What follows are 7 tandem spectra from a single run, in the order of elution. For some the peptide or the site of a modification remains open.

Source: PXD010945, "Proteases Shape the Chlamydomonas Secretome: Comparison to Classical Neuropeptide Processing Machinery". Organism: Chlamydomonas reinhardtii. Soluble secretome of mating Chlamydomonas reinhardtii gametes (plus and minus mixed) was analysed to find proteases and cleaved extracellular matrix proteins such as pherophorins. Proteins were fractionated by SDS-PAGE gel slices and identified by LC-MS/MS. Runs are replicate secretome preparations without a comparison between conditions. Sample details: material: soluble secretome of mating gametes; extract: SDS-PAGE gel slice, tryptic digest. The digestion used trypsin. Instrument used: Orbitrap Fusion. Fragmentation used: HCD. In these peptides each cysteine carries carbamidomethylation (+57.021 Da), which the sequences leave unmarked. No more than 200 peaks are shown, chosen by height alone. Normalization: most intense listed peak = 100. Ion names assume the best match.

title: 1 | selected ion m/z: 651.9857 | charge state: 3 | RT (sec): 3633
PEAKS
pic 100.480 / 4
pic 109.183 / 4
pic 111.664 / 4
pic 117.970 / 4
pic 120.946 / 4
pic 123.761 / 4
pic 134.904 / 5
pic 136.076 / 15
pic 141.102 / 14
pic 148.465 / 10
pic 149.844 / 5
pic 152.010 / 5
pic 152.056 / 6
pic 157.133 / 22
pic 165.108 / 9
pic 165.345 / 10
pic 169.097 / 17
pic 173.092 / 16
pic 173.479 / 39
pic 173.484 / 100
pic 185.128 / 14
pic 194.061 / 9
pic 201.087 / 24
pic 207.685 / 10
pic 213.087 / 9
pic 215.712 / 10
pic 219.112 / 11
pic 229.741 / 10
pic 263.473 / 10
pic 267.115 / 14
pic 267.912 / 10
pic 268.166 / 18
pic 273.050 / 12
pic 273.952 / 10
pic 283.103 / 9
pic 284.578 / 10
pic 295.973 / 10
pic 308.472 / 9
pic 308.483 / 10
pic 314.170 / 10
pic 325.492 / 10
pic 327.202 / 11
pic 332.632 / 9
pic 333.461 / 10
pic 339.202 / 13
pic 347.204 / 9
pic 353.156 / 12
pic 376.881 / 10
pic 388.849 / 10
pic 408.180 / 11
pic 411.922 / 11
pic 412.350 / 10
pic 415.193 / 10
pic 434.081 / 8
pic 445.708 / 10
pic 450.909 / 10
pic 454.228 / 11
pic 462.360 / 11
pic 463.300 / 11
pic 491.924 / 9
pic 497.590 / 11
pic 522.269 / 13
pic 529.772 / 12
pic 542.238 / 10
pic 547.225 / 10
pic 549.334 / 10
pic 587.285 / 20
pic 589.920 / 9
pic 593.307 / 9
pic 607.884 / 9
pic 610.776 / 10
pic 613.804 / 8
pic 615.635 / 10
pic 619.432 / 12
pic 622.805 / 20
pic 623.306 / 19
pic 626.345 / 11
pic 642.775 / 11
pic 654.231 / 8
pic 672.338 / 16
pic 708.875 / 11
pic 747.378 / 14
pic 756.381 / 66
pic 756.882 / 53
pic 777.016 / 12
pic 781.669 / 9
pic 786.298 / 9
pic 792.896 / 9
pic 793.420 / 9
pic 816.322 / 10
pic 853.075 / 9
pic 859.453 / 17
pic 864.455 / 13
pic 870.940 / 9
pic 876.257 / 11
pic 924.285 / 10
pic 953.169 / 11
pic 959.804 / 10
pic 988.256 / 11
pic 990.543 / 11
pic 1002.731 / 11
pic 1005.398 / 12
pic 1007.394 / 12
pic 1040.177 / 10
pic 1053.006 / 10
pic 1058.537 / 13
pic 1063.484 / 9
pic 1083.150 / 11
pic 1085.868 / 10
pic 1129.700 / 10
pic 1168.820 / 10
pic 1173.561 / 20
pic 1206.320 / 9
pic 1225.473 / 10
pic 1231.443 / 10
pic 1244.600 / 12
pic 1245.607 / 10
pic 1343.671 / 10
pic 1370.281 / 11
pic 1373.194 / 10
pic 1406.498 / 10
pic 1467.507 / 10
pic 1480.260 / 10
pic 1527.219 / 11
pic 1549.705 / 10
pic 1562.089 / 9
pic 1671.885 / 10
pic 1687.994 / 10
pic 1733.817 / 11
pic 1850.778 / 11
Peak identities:
ion	m/z
y(7)	793.420
y(8) +A	864.455
y(10) +GH	1058.537
y(10)++	529.772
y(11) +N[Deamidated]	1173.561
y(11)++	587.285
y(12) +A	1244.600
y(12)++	622.805
y(13) +V	1343.671
y(13)++	672.338
y(15)++ +PA	756.381
b(2) +AE	201.087
y(12)-H2O++	613.804
y(15)-H2O++	747.378
a(2)	173.092
internal-PAV	268.166
internal-APAV	339.202
internal-PAVAN[Deamidated]	454.228
imm. Y	136.076
y(12)++ 13C	623.306
y(15)++ 13C	756.882
y(12) 13C	1245.607
Candidate sequences:
1. AENGAPAVAN[Deamidated]GHADLVAYGR: 0.90
Mass error: +0.6 ppm; Organism: Chlamydomonas reinhardtii

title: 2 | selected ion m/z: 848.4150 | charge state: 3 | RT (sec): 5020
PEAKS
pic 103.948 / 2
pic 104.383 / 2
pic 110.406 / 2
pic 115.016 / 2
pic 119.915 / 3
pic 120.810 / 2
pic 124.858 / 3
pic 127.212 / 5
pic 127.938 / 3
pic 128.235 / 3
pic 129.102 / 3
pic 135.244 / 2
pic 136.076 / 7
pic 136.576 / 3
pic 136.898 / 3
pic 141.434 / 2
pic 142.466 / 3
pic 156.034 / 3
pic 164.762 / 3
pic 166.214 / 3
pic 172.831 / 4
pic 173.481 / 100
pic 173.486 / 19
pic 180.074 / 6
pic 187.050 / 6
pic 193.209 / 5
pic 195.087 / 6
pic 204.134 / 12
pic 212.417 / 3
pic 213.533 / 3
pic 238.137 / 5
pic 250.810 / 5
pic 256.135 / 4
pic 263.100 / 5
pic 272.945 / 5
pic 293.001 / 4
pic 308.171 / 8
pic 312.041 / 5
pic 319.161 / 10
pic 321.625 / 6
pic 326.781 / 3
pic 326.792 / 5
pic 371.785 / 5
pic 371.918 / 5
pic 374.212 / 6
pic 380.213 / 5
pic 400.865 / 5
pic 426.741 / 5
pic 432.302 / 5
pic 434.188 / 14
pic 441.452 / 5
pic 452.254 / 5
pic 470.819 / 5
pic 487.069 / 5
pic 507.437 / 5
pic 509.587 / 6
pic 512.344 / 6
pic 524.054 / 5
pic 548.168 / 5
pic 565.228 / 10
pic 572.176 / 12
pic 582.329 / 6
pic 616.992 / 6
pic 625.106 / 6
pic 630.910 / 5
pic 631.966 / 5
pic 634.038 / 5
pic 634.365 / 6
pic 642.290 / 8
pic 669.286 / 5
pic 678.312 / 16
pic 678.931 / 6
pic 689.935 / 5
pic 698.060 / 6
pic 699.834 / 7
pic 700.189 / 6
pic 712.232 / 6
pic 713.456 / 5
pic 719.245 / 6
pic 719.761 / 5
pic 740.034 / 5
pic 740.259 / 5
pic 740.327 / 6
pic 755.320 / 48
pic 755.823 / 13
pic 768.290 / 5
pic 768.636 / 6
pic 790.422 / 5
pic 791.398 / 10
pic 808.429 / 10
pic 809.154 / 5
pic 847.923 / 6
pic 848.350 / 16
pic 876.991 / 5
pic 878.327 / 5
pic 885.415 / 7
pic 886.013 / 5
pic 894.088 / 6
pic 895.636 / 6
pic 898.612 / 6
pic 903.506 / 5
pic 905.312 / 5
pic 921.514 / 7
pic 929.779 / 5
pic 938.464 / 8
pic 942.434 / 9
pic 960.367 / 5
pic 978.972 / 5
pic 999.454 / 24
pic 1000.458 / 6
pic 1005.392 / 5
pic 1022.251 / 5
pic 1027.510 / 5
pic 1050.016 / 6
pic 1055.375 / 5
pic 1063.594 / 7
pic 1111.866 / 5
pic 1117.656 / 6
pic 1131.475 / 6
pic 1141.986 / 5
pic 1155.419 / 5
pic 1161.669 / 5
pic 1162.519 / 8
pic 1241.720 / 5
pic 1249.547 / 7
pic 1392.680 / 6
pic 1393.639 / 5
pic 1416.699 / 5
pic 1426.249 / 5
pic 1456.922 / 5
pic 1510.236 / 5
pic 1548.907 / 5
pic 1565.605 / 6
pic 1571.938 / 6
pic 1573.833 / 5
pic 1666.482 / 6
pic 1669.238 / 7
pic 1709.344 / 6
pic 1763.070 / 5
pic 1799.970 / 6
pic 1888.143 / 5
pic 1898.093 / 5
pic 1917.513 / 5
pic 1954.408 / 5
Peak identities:
ion	m/z
y(5)	642.290
y(8) +GSV	885.415
y(9) +G	942.434
y(10) +G	999.454
y(11) +Y	1162.519
y(12) +S	1249.547
y(14)++ +TE	740.327
b(2) +GH	195.087
b(3) +I	308.171
b(6) +VNI	634.365
b(8) +SS	808.429
b(9) +I	921.514
b(11) +AA	1063.594
y(1)-H2O	129.102
b(8)-H2O	790.422
b(8)-NH3	791.398
b(9)-H2O	903.506
b(9)-H2O++	452.254
imm. Y	136.076
y(10) 13C	1000.458
Candidate sequences:
1. GHIVNISSIAATESYGGGSVYCATK as its M+1 isotope: 0.99
Organism: Chlamydomonas reinhardtii

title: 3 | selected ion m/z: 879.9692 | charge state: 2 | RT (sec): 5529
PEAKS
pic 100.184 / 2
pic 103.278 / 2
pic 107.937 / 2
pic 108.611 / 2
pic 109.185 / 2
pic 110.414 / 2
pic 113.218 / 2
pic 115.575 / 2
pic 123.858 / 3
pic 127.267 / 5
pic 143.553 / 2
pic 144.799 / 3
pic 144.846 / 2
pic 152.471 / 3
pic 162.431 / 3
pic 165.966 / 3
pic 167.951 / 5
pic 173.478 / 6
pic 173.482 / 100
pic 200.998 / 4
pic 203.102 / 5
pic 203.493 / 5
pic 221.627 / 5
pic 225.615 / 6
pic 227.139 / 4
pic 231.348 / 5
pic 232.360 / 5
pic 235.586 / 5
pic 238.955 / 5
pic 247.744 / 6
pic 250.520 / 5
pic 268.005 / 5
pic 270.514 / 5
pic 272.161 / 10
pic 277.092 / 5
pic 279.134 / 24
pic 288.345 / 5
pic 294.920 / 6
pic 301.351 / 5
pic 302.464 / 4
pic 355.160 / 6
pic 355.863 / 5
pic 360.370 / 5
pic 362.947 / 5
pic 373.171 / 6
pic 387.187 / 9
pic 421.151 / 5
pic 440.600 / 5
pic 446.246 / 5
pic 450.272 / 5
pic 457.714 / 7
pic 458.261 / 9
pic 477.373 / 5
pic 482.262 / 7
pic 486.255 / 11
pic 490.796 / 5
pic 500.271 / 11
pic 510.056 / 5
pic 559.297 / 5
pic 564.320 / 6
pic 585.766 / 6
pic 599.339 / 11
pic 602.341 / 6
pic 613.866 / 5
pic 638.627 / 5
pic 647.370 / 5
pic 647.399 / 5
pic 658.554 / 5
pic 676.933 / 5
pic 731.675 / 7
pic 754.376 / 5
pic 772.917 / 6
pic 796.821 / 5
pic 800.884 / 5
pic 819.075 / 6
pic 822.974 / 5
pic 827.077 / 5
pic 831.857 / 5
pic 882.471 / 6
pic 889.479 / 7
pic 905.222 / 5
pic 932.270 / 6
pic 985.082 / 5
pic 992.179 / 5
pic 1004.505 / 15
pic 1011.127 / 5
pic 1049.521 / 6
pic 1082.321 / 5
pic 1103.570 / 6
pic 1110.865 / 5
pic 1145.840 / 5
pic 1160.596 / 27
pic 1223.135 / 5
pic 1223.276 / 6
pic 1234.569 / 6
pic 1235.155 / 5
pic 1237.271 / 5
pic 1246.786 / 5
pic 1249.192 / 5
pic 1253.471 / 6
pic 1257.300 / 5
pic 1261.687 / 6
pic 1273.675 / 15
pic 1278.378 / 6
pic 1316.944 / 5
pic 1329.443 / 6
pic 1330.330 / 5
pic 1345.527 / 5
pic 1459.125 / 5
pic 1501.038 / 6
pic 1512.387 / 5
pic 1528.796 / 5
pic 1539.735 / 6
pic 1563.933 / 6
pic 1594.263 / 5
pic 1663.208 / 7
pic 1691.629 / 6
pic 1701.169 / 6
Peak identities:
ion	m/z
y(2) +PY	279.134
y(9)	889.479
y(10) +D	1004.505
y(11) +V	1103.570
y(12) +G	1160.596
y(13) +L	1273.675
y(16)++ +TGI	772.917
b(4)	373.171
b(5) +I	486.255
b(6) +L	599.339
b(4)-H2O	355.160
a(5)	458.261
Candidate sequences:
1. VDTGILGVDPATAAAKPY: 0.90
Mass error: +2.2 ppm; Organism: Chlamydomonas reinhardtii

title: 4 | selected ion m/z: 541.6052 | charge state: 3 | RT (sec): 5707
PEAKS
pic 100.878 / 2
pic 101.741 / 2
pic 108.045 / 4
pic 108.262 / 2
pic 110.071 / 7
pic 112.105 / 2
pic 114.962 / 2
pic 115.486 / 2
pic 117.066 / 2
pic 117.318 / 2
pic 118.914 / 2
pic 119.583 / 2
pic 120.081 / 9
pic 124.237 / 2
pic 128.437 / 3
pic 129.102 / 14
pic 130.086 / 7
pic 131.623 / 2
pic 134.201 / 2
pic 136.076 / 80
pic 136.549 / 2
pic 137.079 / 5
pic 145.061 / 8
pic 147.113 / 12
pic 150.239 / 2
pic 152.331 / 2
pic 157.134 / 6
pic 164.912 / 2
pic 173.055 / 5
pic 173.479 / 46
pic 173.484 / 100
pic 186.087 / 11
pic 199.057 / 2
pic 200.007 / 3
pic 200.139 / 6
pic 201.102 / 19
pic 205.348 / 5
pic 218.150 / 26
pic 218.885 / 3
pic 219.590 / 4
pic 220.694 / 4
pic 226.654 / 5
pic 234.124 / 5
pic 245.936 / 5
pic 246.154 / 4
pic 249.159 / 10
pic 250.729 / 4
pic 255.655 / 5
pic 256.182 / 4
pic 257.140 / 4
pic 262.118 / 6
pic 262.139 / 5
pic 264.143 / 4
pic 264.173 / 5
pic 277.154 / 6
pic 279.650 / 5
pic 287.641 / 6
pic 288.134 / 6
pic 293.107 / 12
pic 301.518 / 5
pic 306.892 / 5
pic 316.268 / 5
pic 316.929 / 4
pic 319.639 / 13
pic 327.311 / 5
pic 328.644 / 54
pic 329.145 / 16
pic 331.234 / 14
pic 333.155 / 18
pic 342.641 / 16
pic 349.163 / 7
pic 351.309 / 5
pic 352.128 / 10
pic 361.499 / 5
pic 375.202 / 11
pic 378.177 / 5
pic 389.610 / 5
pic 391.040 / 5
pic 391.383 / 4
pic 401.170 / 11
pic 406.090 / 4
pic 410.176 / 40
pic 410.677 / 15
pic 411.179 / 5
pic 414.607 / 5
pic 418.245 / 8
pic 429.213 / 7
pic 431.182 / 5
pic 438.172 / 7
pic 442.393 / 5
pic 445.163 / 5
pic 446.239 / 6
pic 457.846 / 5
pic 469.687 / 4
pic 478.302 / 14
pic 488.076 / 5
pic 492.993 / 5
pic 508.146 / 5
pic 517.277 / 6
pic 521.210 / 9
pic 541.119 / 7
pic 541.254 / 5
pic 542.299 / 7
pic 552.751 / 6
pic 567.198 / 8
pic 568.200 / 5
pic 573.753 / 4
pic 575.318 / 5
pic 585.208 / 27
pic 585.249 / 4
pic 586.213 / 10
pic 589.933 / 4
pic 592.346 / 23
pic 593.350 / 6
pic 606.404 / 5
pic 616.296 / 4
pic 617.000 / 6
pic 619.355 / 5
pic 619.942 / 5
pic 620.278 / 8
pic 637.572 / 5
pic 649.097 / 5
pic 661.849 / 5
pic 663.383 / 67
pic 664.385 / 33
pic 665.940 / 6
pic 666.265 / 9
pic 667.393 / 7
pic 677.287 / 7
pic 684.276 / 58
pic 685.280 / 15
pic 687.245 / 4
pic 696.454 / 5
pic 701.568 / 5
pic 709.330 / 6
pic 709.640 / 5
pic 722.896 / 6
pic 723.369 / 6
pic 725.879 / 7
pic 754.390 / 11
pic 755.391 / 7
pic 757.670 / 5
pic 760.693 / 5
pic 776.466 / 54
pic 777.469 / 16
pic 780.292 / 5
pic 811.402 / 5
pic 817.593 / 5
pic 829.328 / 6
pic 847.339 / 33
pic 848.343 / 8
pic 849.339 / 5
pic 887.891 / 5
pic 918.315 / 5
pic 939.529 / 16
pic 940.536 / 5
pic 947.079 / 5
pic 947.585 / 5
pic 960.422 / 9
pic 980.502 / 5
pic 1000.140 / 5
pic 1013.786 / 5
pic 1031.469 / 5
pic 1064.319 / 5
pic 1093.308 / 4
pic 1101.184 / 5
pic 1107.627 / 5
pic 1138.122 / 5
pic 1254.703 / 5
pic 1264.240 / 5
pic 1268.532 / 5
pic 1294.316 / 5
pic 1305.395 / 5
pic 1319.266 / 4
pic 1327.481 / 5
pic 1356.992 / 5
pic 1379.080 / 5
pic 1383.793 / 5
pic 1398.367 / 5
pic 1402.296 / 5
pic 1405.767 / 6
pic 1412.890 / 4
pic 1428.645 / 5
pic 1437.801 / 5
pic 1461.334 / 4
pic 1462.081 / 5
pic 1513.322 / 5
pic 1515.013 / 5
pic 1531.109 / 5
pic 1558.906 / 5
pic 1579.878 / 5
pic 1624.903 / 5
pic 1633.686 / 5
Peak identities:
ion	m/z
y(1) +K	147.113
y(2) +A	218.150
y(3) +L	331.234
y(4) +F	478.302
y(5) +N	592.346
y(6) +A	663.383
y(7) +L	776.466
y(8) +Y	939.529
y(11)++ +HM[Oxidation]V	661.849
y(13)++ +GA	725.879
y(14)++ +G	754.390
b(2) +N[Deamidated]G	173.055
b(5) +GAH	438.172
b(5)++	219.590
b(6) +M[Oxidation]	585.208
b(6)++	293.107
b(7) +V	684.276
b(7)++	342.641
b(8) +Y	847.339
b(9) +L	960.422
b(10) +A	1031.469
y(1)-H2O	129.102
y(1)-NH3	130.086
y(2)-H2O	200.139
y(5)-NH3	575.318
b(6)-CH4SO	521.210
b(6)-H2O	567.198
b(7)-CH4SO	620.278
b(7)-H2O	666.265
b(8)-H2O	829.328
a(2)	145.061
a(5)	410.176
internal-AN	186.087
internal-NF-CO	234.124
internal-YL-CO	249.159
internal-NF	262.118
internal-YL	277.154
internal-ANF	333.155
internal-NFL	375.202
internal-LANF	446.239
imm. H	110.071
imm. F	120.081
imm. Y	136.076
imm. Y 13C	137.079
a(5) 13C	411.179
b(6)-H2O 13C	568.200
b(6) 13C	586.213
y(5) 13C	593.350
y(6) 13C	664.385
b(7) 13C	685.280
y(7) 13C	777.469
b(8) 13C	848.343
b(8) 13C2	849.339
y(8) 13C	940.536
Candidate sequences:
1. N[Deamidated]GGAHM[Oxidation]VYLANFLAK: 0.99
Mass error: +0.9 ppm; Organism: Chlamydomonas reinhardtii

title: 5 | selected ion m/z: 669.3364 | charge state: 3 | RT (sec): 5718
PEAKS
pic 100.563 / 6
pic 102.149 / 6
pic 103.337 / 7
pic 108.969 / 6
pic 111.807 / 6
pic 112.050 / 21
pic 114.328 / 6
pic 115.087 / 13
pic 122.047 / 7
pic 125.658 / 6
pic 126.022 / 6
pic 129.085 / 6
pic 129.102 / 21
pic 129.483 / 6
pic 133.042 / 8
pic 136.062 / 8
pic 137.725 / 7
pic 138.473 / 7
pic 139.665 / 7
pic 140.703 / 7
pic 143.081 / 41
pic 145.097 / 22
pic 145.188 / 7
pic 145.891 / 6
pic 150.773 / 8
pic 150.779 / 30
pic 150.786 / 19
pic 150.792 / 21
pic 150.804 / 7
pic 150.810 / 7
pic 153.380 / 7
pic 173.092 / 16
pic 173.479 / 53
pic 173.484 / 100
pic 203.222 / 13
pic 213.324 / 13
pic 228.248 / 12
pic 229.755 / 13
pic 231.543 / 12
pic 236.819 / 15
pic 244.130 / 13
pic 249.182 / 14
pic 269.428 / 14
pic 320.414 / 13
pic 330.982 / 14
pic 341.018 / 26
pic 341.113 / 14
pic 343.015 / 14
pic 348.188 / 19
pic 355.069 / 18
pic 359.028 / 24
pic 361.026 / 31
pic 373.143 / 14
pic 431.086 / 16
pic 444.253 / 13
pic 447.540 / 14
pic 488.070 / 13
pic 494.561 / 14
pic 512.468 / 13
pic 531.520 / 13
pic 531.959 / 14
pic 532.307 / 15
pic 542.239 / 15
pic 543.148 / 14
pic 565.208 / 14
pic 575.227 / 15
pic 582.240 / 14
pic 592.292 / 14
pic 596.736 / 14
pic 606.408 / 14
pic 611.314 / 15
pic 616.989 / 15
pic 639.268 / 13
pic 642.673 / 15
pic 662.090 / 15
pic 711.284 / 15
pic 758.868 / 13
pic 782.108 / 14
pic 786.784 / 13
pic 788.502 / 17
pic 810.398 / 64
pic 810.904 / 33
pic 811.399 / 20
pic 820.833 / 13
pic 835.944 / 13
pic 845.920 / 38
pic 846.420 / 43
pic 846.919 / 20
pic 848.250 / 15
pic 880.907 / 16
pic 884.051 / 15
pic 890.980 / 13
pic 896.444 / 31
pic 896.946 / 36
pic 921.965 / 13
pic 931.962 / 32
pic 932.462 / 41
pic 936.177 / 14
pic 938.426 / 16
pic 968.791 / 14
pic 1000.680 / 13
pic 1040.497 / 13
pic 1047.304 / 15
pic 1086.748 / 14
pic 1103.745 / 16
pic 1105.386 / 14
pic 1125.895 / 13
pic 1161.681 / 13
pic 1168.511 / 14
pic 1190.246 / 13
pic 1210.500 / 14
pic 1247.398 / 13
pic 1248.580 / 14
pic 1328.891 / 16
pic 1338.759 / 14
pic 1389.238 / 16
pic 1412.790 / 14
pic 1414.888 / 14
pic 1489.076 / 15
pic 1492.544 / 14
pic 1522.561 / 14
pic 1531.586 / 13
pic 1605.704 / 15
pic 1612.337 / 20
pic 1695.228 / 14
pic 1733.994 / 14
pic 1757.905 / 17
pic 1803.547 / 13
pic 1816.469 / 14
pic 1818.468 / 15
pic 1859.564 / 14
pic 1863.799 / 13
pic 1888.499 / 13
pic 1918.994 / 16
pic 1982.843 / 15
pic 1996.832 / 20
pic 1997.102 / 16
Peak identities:
ion	m/z
y(3) +SNK	348.188
y(5) +AL	532.307
y(15)++	810.398
y(16)++ +A	845.920
y(17)++ +T	896.444
y(18)++ +A	931.962
b(2) +AA	143.081
y(1)-H2O	129.102
y(2)-NH3	244.130
a(2)	115.087
y(15)++ 13C	810.904
y(15)++ 13C2	811.399
y(16)++ 13C	846.420
y(16)++ 13C2	846.919
y(17)++ 13C	896.946
y(18)++ 13C	932.462
Candidate sequences:
1. AAATAAEEDALKEAMALSNK as its M+1 isotope: 0.90
Organism: Chlamydomonas reinhardtii

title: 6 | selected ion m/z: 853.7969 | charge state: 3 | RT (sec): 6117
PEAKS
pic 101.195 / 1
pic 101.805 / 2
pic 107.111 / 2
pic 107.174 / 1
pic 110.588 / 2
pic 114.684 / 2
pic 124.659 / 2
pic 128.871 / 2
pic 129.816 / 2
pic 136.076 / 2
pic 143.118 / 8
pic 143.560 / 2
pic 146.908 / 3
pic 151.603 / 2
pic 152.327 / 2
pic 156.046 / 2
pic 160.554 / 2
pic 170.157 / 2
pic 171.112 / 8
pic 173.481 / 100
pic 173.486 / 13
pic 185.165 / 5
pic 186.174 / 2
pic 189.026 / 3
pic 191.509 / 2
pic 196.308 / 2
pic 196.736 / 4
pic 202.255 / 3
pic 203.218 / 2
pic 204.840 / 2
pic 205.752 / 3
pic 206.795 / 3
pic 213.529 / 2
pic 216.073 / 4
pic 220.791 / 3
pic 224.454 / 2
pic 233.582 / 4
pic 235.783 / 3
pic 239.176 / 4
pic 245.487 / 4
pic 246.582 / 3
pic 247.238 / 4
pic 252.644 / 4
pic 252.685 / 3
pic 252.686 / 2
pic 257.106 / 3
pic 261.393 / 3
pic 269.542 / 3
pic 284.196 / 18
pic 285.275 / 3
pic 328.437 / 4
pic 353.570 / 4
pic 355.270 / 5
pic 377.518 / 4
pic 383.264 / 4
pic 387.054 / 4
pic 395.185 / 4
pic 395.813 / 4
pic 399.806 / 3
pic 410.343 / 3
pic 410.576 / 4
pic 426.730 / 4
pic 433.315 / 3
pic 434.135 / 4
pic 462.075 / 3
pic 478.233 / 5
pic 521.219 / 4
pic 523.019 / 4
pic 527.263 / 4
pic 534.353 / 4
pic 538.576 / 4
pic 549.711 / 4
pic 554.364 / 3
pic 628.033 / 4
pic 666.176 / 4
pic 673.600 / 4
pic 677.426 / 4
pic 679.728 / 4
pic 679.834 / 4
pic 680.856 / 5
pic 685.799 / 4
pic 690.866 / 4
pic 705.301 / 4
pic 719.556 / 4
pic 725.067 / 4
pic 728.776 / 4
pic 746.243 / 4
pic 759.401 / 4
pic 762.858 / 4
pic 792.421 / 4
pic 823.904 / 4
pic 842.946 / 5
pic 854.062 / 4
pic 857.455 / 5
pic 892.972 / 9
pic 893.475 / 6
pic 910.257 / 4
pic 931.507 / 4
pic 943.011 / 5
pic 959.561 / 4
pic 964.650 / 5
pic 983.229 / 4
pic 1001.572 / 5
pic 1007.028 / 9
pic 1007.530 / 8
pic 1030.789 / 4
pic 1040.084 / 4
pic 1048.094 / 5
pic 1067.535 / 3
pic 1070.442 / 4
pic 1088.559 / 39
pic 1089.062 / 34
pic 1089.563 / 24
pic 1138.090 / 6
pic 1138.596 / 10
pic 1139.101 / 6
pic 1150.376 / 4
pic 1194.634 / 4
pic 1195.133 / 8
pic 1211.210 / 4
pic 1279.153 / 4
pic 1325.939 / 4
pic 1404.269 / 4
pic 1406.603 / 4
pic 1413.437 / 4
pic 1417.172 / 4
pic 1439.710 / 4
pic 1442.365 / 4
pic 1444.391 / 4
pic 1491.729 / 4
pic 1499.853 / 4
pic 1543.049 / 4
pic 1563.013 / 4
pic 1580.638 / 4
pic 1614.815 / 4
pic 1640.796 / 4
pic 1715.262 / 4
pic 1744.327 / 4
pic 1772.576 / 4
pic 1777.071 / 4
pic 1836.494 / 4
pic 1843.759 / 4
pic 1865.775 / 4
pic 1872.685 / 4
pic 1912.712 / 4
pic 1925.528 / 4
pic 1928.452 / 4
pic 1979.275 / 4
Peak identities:
ion	m/z
y(9)	931.507
y(16)++	857.455
y(17)++ +A	892.972
y(19)++ +EV	1007.028
y(20)++ +Y	1088.559
y(21)++ +V	1138.090
y(22)++ +L	1194.634
b(2) +AV	171.112
b(3) +L	284.196
b(4) +V	383.264
b(9)	1001.572
a(2)	143.118
a(4)	355.270
imm. Y	136.076
y(17)++ 13C	893.475
y(19)++ 13C	1007.530
y(20)++ 13C	1089.062
y(20)++ 13C2	1089.563
y(21)++ 13C	1138.596
y(21)++ 13C2	1139.101
y(22)++ 13C	1195.133
Candidate sequences:
1. AVLVYEVARPTPETTSAELAELAK as its M+1 isotope: 0.90
Organism: Chlamydomonas reinhardtii

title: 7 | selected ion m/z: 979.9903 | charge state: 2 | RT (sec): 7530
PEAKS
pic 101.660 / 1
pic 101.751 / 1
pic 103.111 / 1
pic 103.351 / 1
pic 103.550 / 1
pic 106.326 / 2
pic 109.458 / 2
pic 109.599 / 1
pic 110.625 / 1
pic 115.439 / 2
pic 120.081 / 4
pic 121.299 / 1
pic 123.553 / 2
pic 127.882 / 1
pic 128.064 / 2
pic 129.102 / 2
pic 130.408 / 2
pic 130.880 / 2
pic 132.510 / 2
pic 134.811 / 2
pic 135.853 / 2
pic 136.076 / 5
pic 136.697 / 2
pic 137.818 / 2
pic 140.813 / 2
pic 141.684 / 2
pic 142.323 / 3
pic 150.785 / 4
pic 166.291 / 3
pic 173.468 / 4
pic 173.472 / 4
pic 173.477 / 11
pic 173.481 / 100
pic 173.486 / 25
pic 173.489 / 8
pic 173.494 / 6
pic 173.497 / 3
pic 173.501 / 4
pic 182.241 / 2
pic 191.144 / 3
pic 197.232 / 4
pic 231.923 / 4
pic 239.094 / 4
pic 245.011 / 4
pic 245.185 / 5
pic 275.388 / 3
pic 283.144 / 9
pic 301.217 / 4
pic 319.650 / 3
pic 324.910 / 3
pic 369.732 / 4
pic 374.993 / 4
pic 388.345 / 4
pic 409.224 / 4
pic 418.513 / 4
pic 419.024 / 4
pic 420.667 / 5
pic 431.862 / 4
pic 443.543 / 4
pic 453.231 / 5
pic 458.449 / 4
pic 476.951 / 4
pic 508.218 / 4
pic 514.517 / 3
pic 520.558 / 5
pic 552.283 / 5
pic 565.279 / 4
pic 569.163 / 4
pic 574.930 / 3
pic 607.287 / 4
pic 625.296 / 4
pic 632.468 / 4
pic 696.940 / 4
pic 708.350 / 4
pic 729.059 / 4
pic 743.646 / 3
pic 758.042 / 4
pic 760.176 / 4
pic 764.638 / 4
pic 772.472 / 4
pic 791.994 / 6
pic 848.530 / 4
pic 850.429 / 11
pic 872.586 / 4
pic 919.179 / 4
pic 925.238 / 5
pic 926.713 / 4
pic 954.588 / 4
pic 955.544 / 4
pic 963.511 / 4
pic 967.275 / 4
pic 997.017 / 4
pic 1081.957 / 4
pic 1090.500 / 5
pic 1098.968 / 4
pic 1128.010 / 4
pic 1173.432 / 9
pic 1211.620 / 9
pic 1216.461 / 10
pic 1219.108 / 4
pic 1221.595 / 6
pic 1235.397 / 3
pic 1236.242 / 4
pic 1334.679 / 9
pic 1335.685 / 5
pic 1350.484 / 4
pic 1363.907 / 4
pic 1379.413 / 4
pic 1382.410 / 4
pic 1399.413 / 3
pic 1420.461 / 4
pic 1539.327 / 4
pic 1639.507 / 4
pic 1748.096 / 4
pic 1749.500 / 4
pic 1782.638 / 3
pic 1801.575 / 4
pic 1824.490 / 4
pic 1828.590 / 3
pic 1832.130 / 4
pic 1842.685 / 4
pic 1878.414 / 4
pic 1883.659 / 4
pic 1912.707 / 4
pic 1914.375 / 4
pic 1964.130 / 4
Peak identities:
ion	m/z
y(2) +LI	245.185
y(4) +AD[Cation:Na]	453.231
y(8)	850.429
y(9) +L	963.511
y(11) +EE	1221.595
y(12) +I	1334.679
b(5)	625.296
b(4)-H2O	508.218
b(5)-H2O	607.287
a(2)	283.144
imm. F	120.081
imm. Y	136.076
y(12) 13C	1335.685
Candidate sequences:
1. FYNTVIEELPSNVADLI + a sodium ion in place of a proton (+21.982 Da) (site open): 0.40
2. another sequence or form: 0.60